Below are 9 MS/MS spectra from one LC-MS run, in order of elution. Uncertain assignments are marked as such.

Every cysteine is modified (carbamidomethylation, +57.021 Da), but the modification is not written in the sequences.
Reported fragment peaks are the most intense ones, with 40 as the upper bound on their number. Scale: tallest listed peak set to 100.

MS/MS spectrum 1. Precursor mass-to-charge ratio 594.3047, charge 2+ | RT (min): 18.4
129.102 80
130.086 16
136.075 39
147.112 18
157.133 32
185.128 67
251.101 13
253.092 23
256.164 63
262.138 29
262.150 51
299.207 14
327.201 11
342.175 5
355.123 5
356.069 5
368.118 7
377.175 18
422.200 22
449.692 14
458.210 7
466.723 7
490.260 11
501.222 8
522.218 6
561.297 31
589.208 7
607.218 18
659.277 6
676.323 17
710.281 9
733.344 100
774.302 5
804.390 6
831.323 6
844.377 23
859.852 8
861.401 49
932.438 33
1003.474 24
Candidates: {"LAAAQGDAIDSR": "99%"}
Peak annotations: 262.15 y2+, 377.18 y3+, 490.26 y4+, 561.30 y5+, 676.32 y6+, 733.34 y7+, 861.40 y8+, 932.44 y9+, 466.72 y9++, 1003.47 y10+, 185.13 b2+, 256.16 b3+, 327.20 b4+, 844.38 y8-NH3+, 422.20 y8-H2O++, 458.21 y9-NH3++, 157.13 a2+, 299.21 a4+, 342.18 int AAAQ

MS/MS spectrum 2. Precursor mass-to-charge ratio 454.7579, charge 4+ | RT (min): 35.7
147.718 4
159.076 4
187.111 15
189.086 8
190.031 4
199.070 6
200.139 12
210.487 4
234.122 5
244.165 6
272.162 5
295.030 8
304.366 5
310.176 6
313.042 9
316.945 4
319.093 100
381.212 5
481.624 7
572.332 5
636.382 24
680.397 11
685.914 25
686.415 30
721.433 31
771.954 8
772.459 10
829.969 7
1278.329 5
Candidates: {"ASDTAVIRFENVRIPK": "90%"}
Peak annotations: 244.17 y2+, 636.38 y10++, 685.91 y11++, 721.43 y12++, 771.95 y13++, 159.08 b2+, 272.16 int TAV, 686.42 y11++ isotope, 772.46 y13++ isotope

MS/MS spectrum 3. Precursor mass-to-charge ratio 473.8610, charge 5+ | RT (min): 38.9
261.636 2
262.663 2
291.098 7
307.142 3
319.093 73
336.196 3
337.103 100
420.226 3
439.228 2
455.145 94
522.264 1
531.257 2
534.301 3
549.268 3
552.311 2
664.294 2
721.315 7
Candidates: {"QLVSHGHFLVNGVKVDIPSYR": "60%"}
Peak annotations: 522.26 y4+, 261.64 y4++
Probable second peptide in the scan: SLHTLFGDELCK/3 at m/z 473.90, with 307.14 y2+, 420.23 y3+, 439.23 b4+, 549.27 y4+, 552.31 b5+, 664.29 y5+, 721.32 y6+

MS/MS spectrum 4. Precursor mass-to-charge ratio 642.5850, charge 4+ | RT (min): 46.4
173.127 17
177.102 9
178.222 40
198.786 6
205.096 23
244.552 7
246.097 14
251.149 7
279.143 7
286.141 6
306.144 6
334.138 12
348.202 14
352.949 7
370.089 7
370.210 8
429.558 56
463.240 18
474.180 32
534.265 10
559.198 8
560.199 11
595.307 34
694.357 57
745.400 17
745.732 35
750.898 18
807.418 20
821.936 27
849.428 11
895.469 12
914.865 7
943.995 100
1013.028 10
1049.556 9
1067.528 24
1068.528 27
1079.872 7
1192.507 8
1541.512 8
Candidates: {"FGEPLHPFAAITPSVCNLRPTSR": "90%"}
Peak annotations: 595.31 y10++, 429.56 y11+++, 694.36 y12++, 750.90 y13++, 821.94 y15++, 895.47 y16++, 944.00 y17++, 745.40 y20+++, 807.42 y22+++, 205.10 b2+, 334.14 b3+, 1067.53 b10+, 534.27 b10++, 177.10 a2+, 306.14 a3+, 251.15 int LH, 286.14 int TPS, 348.20 int PLH, 745.73 y20+++ isotope, 1068.53 b10+ isotope

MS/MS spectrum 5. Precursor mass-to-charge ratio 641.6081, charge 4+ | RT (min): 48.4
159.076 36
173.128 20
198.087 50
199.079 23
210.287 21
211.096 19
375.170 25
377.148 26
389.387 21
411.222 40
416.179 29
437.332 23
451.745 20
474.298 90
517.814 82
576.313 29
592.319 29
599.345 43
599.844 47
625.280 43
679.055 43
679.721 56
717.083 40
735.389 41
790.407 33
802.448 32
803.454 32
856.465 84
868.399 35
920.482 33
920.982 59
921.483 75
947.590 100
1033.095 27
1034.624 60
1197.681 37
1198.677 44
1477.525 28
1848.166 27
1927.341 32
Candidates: {"ASGAEIGRIPVDSIYSPVLKVTYK": "90%"}
Peak annotations: 411.22 y3+, 947.59 y8+, 474.30 y8++, 1034.62 y9+, 517.81 y9++, 1197.68 y10+, 599.35 y10++, 679.06 y18+++, 802.45 y22+++, 159.08 b2+, 416.18 b5+, 198.09 b3-H2O+, 599.84 y10++ isotope, 1198.68 y10+ isotope

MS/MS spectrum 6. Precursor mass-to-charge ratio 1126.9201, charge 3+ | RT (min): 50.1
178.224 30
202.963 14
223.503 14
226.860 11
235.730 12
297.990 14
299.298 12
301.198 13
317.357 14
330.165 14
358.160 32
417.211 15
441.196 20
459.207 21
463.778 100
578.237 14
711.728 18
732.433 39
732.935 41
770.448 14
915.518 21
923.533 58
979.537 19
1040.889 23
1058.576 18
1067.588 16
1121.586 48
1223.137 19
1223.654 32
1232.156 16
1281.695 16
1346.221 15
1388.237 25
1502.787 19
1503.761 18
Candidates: {"(+42.01)-TDVTETEVVTESAEPREPVIIDRPIQTVGR": "60%"}
Peak annotations: 770.45 y7+, 463.78 y8++, 732.43 y13++, 923.53 y16++, 1040.89 y28+++, 358.16 b3+, 459.21 b4+, 979.54 y17-NH3++, 1058.58 y19-NH3++, 1502.79 y27-NH3++, 441.20 b4-H2O+, 330.17 a3+, 732.94 y13++ isotope

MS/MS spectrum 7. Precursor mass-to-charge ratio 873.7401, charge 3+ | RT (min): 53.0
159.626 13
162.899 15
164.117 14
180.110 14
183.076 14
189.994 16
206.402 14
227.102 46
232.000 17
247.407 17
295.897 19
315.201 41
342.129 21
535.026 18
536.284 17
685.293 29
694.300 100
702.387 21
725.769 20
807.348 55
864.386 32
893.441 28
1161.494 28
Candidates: {"FGPYVTEVLPEPEDGGDDGTAGTPAK": "60%"}
Peak annotations: 315.20 y3+, 1161.49 y13+, 694.30 y15++, 807.35 y17++, 893.44 b8+, 685.29 y15-H2O++, 227.10 int PE, 342.13 int PED

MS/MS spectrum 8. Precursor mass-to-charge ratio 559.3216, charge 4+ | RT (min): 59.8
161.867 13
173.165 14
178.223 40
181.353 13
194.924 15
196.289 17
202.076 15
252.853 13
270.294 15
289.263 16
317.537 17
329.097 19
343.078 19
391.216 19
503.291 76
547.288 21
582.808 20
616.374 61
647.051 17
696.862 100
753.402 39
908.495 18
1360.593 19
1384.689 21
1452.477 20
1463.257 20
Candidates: {"RVLSGLDSHQAIDLLISQLR": "90%"}
Peak annotations: 503.29 y4+, 616.37 y5+, 547.29 b10++, 582.81 b11++, 696.86 b13++, 753.40 b14++

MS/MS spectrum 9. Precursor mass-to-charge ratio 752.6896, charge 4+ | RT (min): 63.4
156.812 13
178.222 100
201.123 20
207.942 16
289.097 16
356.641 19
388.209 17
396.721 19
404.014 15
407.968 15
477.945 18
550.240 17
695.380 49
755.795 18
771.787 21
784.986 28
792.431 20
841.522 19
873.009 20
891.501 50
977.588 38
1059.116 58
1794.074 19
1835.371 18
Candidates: {"RPLVNDPVYGSQLVTQLVNKVLLEGKK": "60%"}
Peak annotations: 784.99 y14++, 841.52 y15++, 977.59 y18++, 1059.12 y19++, 771.79 y21+++, 695.38 b6+, 792.43 b7+, 396.72 b7++, 891.50 b8+, 388.21 b7-NH3++, 201.12 int VT

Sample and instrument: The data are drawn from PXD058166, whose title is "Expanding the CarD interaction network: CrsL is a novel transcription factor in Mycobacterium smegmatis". The sample material stems from Mycolicibacterium smegmatis. Conditions of this sample: material: cells; genotype: CarD-FLAG; treatment: anhydrotetracycline induction; dose: 1 ng/mL anhydrotetracycline; time: exponential phase (6 h); medium: Middlebrook 7H9 with 0.2% glycerol and 0.05% Tween 80; extract: anti-FLAG immunoprecipitation eluate. The proteins underwent trypsin digestion. Instrument and fragmentation method: Orbitrap Fusion Lumos, HCD.